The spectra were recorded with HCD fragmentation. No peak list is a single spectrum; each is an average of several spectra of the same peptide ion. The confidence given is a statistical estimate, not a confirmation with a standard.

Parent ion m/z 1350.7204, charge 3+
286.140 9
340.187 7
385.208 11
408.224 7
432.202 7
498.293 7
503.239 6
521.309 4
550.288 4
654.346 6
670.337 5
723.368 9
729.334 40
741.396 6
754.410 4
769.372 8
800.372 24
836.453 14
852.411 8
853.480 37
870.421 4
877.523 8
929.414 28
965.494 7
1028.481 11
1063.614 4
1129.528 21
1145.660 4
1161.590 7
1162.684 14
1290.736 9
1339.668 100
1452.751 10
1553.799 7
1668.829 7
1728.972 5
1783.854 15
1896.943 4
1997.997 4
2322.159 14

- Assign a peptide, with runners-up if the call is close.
  DVAVLNQLPLVQPEIVPVGATIDDTLPITVEAPEAC[+57.0215]PR [very high, 99%]

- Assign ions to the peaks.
  1339.668 is y12 | 729.334 is y6 | 853.480 is b8 | 929.414 is y8 | 800.372 is y7 | 1129.528 is y10 | 1783.854 is y16 | 2322.159 is y22 | 836.453 is b8-NH3 | 1162.684 is b11 | 385.208 is b4 | 1028.481 is y9 | 1452.751 is y13 | 1290.736 is b12 | 286.140 is b3 | 723.368 is b7-NH3 | 1553.799 is y14 | 1668.829 is y15 | 1161.590 is y22++ | 340.187 is PEI internal | 498.293 is b5 | 432.202 is y3 | 503.239 is y4 | 670.337 is y12++ | 1145.660 is b11-NH3 | 1896.943 is y17 | 1063.614 is b10 | 1997.997 is y18

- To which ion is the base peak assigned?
  The ion observed at m/z 1339.668 is y12. It represents the last 12 residues (PITVEAPEACPR), charge 1+.

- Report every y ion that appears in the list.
  y3, y4, y6, y7, y8, y9, y10, y12, y13, y14, y15, y16, y17, y18 and y22.

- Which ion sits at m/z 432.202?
  Identity of m/z 432.202: y3 - the last 3 residues (CPR), charge 1+.

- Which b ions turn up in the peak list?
  b3, b4, b5, b8, b10, b11 and b12.